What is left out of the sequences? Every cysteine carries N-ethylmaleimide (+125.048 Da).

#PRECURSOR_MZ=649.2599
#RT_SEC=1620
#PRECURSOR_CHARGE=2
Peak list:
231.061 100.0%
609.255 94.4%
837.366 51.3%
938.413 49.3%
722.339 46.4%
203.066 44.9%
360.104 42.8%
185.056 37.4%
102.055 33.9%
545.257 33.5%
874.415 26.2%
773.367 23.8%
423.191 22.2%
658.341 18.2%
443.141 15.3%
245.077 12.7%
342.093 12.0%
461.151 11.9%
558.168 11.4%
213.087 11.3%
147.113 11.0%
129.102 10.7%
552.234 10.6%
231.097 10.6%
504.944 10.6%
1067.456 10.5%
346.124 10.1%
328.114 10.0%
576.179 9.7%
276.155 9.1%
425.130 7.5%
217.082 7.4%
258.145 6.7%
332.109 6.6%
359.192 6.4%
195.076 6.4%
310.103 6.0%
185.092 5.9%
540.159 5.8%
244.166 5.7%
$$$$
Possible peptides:
#1 DDETDLGEM(+15.99)EK - 0.99
Error: +1.9 ppm; Bond coverage: 9 of 10; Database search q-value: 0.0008; Precursor neutral mass: 1296.505 Da
Fragment ions:
ion	m/z
b2	231.061
y5	609.255
y7	837.366
y8	938.413
y6	722.339
a2	203.066
b3	360.104
imm(E)	102.055
y5-CH4SO	545.257
y8-CH4SO	874.415
y7-CH4SO	773.367
y3	423.191
y6-CH4SO	658.341
b4-H2O	443.141
internal DE	245.077
b3-H2O	342.093
b4	461.151
b5-H2O	558.168
internal ET-H2O	213.087
y1	147.113
y1-H2O	129.102
y4	552.234
internal ET	231.097
y9	1067.456
internal DET	346.124
internal DET-H2O	328.114
b5	576.179
y2	276.155
internal TD	217.082
y2-H2O	258.145
a3	332.109
y3-CH4SO	359.192

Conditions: Organism(s): Caenorhabditis elegans. Recorded for this sample: material: whole worms; genotype: wild type; time: day 5 of adulthood; extract: diGly (K-ε-GG) peptide enrichment; treatment: vector RNAi (control). Protease used: trypsin. The measurements used Q Exactive HF as the mass spectrometer and HCD for fragmentation.